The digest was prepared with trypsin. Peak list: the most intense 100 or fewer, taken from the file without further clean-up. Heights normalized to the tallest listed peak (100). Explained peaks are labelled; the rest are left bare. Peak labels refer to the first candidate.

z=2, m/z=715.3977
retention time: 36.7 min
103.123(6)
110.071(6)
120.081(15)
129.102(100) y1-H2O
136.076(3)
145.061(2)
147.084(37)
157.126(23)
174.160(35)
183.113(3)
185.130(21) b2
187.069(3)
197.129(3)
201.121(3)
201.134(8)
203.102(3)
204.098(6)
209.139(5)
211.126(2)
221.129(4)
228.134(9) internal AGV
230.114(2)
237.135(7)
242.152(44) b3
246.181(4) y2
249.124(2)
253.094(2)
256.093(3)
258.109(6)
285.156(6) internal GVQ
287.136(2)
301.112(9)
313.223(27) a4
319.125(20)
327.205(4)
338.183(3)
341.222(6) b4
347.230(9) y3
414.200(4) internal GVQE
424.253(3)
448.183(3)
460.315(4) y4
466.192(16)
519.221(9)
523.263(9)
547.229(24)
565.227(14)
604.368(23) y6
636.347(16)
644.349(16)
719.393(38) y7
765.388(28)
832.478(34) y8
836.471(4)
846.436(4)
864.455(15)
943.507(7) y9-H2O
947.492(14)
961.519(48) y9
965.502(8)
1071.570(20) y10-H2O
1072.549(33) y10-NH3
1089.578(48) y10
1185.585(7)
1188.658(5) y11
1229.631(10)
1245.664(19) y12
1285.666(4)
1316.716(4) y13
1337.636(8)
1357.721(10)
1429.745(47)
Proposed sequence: LAGVQEIDGSLTVK
Reliability: confident, 99%
Other possibilities: none
PTMs: none
Calculated monoisotopic mass: 1428.7824 Da
Bond coverage: 11 of 13
Observed mass: 1428.781 Da
Residues the ladder does not order: G9-S10, V13-K14